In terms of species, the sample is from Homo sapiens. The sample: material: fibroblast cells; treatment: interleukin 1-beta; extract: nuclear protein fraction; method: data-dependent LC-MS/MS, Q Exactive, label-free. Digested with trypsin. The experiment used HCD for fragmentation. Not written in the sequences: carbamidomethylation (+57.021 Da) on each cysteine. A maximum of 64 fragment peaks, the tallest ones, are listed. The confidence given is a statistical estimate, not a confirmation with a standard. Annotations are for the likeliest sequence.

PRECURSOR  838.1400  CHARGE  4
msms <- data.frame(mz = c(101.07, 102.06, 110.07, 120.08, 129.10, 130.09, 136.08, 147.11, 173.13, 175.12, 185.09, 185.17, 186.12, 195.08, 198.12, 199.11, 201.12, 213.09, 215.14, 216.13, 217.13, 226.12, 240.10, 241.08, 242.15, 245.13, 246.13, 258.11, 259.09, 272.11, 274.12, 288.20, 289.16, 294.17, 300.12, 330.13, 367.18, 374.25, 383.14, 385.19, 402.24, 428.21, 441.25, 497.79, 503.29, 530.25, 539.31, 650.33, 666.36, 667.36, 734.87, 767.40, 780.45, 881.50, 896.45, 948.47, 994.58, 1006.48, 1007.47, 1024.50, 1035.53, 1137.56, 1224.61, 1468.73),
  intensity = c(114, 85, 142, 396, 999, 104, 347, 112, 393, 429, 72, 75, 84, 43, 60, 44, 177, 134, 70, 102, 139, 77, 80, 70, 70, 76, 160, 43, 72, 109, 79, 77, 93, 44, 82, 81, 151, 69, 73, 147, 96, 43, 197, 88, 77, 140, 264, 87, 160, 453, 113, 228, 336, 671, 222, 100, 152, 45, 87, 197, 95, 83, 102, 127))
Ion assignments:
m/z 101.07: imm(Q)
m/z 102.06: imm(E)
m/z 120.08: imm(F)
m/z 136.08: imm(Y)
m/z 175.12: y1
m/z 272.11: b2-NH3
m/z 300.12: internal PDS
m/z 374.25: y3
m/z 385.19: b3-NH3
m/z 428.21: internal PDSK
m/z 503.29: y4
m/z 666.36: y5
m/z 734.87: y12 2+
m/z 767.40: y6
m/z 896.45: y7
m/z 948.47: y16 2+
m/z 1006.48: y8-H2O
m/z 1007.47: y8-NH3
m/z 1024.50: y8
m/z 1224.61: y10
m/z 1468.73: y12
Best hit: CKLEEMGFKDTDPDSKPFSLQETYEAKR
Estimated confidence: highly likely, 90%
Runners-up: -
Elemental formula: C145H225N37O50S2
Calculated monoisotopic mass: 3348.5642 Da
Precursor mass error: -9.9 ppm
Intensity explained: 33%
Backbone bonds with an ion: 10 of 27